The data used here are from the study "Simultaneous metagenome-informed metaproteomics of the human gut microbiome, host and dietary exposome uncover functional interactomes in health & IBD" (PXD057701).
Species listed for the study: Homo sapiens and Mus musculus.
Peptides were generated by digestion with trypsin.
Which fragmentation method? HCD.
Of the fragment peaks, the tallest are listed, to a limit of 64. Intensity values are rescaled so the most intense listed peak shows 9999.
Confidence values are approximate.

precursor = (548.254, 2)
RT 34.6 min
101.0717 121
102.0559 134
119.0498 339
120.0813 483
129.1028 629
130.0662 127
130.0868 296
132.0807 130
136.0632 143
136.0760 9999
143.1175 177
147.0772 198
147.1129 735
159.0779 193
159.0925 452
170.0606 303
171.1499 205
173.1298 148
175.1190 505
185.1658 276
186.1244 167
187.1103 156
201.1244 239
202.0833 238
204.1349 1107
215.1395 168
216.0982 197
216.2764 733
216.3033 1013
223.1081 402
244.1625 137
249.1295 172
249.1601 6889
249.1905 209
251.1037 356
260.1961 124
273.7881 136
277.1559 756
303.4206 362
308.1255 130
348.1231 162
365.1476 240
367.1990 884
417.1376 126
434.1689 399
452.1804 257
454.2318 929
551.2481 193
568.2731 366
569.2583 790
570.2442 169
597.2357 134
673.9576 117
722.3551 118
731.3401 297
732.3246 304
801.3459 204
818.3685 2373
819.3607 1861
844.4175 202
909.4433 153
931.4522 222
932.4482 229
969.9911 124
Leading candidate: YISYN(deam)SYGK
How sure: 98%
Molecular formula: C51H70N10O17; Monoisotopic mass: 1094.4920 Da; Matched intensity: 68%; Backbone bonds with an ion: 8 of 8; Order not shown by the fragments: none
Peak annotations: y1-H2O at 129.1028; y1-NH3 at 130.0868; imm. Y at 136.0760; y1 at 147.1129; internal-IS-CO at 173.1298; y2-H2O at 186.1244; y2-NH3 at 187.1103; internal-IS at 201.1244; y2 at 204.1349; internal-SY-CO at 223.1081; a2 at 249.1601; internal-SY at 251.1037; b2 at 277.1559; internal-SYG at 308.1255; y3 at 367.1990; y4 at 454.2318; y5-H2O at 551.2481; y5 at 569.2583; y6 at 732.3246; y7-H2O at 801.3459; y7 at 819.3607; y8 at 932.4482